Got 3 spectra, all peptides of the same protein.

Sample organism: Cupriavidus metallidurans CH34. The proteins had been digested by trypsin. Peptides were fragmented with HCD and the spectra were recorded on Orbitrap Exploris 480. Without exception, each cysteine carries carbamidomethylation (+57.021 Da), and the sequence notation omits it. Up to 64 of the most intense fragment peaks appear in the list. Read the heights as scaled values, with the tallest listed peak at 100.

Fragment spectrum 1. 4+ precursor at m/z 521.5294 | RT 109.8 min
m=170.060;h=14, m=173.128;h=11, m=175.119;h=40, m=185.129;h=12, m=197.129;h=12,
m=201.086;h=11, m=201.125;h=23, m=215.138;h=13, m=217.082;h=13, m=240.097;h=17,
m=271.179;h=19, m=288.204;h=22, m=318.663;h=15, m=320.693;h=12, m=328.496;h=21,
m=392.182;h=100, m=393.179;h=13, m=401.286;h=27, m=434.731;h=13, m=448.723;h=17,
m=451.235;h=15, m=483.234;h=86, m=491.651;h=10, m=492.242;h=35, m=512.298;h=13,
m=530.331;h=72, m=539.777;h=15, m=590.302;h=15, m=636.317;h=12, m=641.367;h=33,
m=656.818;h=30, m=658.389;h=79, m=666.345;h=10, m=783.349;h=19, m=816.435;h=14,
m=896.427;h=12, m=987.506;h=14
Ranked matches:
  RVHGGEM(ox)LSLTDIQEILR	firm, 99%
Peak labels:
* 173.128 = int. LS-CO
* 175.119 = y1
* 197.129 = int. LT-H2O
* 201.125 = int. LS
* 215.138 = int. LT
* 217.082 = int. TD
* 271.179 = y2-NH3
* 288.204 = y2
* 318.663 = b6++
* 320.693 = y5-H2O++
* 328.496 = b9+++
* 392.182 = b7++
* 401.286 = y3
* 448.723 = b8++
* 483.234 = b9-H2O++
* 492.242 = b9++
* 530.331 = y4
* 539.777 = b10-H2O++
* 590.302 = b11-H2O++
* 636.317 = b6
* 641.367 = y5-NH3
* 656.818 = b12++
* 658.389 = y5
* 783.349 = b7
* 896.427 = b8

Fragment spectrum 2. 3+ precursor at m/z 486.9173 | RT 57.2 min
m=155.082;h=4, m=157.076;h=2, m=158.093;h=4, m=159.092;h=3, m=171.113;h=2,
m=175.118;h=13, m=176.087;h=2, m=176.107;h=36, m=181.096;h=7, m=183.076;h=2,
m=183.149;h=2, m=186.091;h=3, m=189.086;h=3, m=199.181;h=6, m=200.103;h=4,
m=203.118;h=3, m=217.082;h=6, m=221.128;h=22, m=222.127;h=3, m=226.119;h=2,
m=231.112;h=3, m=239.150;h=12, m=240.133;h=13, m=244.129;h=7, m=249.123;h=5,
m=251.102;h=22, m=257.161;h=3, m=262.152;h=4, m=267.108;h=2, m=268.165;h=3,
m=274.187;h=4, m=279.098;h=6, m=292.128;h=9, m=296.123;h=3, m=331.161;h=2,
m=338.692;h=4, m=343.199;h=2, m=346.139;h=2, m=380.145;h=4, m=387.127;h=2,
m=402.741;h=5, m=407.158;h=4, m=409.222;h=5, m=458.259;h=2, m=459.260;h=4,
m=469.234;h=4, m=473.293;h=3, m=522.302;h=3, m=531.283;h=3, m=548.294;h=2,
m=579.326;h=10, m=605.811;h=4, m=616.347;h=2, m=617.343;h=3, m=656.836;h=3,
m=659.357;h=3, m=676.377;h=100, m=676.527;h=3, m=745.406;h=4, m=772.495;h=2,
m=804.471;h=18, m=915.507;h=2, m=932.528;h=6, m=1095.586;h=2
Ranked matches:
  FTDYQKPGLFSR	firm, 99%
Peak labels:
* 155.082 = int. PG
* 158.093 = y1-NH3
* 171.113 = int. GL
* 175.118 = y1
* 189.086 = int. TD-CO
* 217.082 = int. TD
* 221.128 = a2
* 231.112 = b2-H2O
* 249.123 = b2
* 251.102 = int. DY-CO
* 257.161 = int. QK
* 262.152 = y2
* 268.165 = int. PGL
* 279.098 = int. DY
* 292.128 = int. YQ
* 338.692 = y6++
* 346.139 = b3-H2O
* 380.145 = int. TDY
* 402.741 = y7++
* 407.158 = int. DYQ
* 409.222 = y3
* 458.259 = y8-NH3++
* 522.302 = y4
* 548.294 = y9++
* 579.326 = y5
* 605.811 = y10++
* 659.357 = y6-NH3
* 676.377 = y6
* 804.471 = y7
* 915.507 = y8-NH3
* 932.528 = y8
* 1095.586 = y9

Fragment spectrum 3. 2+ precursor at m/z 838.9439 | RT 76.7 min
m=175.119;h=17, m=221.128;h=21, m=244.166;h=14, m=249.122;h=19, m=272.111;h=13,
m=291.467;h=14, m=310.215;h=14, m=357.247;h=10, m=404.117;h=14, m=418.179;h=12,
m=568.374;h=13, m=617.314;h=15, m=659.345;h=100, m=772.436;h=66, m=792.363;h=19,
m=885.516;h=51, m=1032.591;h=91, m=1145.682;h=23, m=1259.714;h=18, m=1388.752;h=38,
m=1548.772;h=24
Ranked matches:
  KCENLFILPASQTR	firm, 99%
Peak labels:
* 175.119 = y1
* 272.111 = b2-NH3
* 418.179 = b3
* 659.345 = y6
* 772.436 = y7
* 792.363 = b6
* 885.516 = y8
* 1032.591 = y9
* 1145.682 = y10
* 1259.714 = y11
* 1388.752 = y12
* 1548.772 = y13

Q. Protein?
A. Septum site-determining protein MinD (minD, Q1LSF6).

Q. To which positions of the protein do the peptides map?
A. KCENLFILPASQTR (79-92), RVHGGEMLSLTDIQEILR (186-203), FTDYQKPGLFSR (254-265).

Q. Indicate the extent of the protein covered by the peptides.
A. Covered: 44 of 270 residues = 16%.